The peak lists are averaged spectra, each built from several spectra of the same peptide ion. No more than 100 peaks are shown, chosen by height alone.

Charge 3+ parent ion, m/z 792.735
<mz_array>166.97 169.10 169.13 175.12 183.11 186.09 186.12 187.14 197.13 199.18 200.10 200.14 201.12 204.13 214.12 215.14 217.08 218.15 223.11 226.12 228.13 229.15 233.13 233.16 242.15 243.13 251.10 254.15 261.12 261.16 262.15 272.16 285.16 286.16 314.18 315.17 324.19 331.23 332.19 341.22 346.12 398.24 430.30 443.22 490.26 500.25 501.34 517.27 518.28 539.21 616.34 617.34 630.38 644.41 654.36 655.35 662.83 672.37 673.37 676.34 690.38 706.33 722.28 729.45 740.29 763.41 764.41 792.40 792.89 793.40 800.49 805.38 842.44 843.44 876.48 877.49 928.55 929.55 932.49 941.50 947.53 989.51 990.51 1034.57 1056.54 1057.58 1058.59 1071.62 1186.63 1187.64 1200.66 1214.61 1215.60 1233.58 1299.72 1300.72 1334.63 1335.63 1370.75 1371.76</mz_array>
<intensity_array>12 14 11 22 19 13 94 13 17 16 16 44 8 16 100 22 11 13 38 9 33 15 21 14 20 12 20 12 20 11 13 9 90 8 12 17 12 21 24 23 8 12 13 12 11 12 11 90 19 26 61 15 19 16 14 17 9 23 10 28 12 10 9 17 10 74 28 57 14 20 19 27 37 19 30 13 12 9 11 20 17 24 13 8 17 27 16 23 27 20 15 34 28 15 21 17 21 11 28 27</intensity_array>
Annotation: 218.15 y2 | 331.23 y3 | 430.30 y4 | 501.34 y5 | 630.38 y6 | 729.45 y7 | 800.49 y8 | 928.55 y9 | 1057.58 y10 | 1186.63 y11 | 1299.72 y12 | 1370.75 y13 | 261.12 b2 | 200.14 y2-H2O | 201.12 y2-NH3 | 197.13 b2-CH4SO | 929.55 y9 isotope | 1058.59 y10 isotope | 1187.64 y11 isotope | 1300.72 y12 isotope | 1371.76 y13 isotope
Proposed peptides:
1. LM[+15.9949]DNM[+15.9949]RNVALEEQAVEAVLAK (confidence 90%)
Modified residues: oxidation on M2 and oxidation on M5 | Monoisotopic mass: 2375.1825 Da | Intensity explained: 18% | Taxon: Escherichia coli | Order taken from the database: L1-M2, D3-V8, A20-K21
Apparently also in the isolation window: QVLFTTPYYDNSALFVGQQGK/3 at m/z 792.73, with 204.13 y2 | 228.13 b2 | 332.19 y3 | 341.22 b3 | 517.27 y5 | 616.34 y6 | 690.38 b6 | 763.41 y7 | 947.53 y9 | 1034.57 y10

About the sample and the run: The sample was prepared from Escherichia coli. Fragmentation method: HCD.